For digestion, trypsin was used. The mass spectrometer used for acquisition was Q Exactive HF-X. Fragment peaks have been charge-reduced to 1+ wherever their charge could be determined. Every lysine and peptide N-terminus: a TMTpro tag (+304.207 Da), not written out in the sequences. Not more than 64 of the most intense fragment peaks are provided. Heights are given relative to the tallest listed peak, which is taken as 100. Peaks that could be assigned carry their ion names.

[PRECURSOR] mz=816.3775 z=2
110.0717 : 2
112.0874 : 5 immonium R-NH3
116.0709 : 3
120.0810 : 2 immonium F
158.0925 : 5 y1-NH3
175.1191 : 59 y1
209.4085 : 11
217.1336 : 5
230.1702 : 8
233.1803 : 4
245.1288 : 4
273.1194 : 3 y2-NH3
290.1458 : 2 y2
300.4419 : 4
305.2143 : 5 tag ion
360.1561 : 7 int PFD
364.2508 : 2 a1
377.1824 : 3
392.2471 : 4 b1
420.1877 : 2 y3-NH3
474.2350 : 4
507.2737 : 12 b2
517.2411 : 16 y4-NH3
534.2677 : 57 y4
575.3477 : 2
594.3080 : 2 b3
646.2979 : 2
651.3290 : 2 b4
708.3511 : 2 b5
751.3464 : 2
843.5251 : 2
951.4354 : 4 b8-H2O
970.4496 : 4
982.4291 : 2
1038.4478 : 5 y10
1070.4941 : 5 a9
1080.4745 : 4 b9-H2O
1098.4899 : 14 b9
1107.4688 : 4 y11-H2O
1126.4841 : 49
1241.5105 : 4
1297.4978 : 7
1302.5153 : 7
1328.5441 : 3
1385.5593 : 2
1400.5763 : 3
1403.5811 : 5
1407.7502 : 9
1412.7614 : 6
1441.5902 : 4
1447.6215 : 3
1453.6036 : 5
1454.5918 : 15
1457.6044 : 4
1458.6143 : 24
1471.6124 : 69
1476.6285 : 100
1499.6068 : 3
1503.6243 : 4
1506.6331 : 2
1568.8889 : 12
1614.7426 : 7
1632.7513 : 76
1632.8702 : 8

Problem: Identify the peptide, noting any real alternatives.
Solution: SDSGGSSSEPFDR
Confidence in the match: 0.99
Alternative assignments: none

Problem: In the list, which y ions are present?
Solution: y1, y2, y4 and y10.

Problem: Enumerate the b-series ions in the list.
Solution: b1, b2, b3, b4, b5 and b9.

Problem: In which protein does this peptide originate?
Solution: Protein PRRC2A (PRRC2A, P48634), residues 759 to 771.

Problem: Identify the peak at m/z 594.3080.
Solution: The m/z 594.3080 peak is b3, meaning the first 3 residues (SDS), charge 1+.